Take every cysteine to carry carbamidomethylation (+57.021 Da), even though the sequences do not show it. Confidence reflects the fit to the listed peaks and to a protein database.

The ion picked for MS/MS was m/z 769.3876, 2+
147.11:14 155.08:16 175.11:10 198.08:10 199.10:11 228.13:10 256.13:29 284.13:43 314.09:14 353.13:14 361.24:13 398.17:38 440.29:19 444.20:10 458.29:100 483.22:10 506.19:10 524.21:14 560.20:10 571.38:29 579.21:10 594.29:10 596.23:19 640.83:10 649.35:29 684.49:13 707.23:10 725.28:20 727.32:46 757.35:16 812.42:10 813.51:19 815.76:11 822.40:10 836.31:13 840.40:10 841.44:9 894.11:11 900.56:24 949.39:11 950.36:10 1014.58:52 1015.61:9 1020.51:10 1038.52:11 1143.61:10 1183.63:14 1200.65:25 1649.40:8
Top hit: [-17.0265]-QEPGENSEILPTLK - firm, 99%
Mods: cyclisation to pyroglutamate on the N-terminus
Formula: C67H108N16O25
Error: -4.2 ppm
Backbone bonds with an ion: 10 of 13
Order taken from the database: Q1-E2, E8-I9, T12-L13
Annotation:
147.11 14 y1
155.08 16 internal-PG
175.11 10 ?
198.08 10 ?
199.10 11 ?
228.13 10 ?
256.13 29 ?
284.13 43 ?
314.09 14 ?
353.13 14 ?
361.24 13 y3
398.17 38 internal-PGEN
440.29 19 y4-H2O
444.20 10 ?
458.29 100 y4
483.22 10 ?
506.19 10 b5-H2O
524.21 14 b5
560.20 10 ?
571.38 29 y5
579.21 10 ?
594.29 10 ?
596.23 19 ?
640.83 10 ?
649.35 29 y12(2+)
684.49 13 ?
707.23 10 ?
725.28 20 b7
727.32 46 ?
757.35 16 ?
812.42 10 ?
813.51 19 y7
815.76 11 ?
822.40 10 ?
836.31 13 b8-H2O
840.40 10 ?
841.44 9 ?
894.11 11 ?
900.56 24 y8
949.39 11 b9-H2O
950.36 10 b9-NH3
1014.58 52 y9
1015.61 9 ?
1020.51 10 ?
1038.52 11 ?
1143.61 10 y10
1183.63 14 y11-NH3
1200.65 25 y11
1649.40 8 ?

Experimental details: Organisms in this study: Pan troglodytes and Pongo pygmaeus. Proteins were subjected to digestion with trypsin. The measurements were made on Orbitrap Fusion.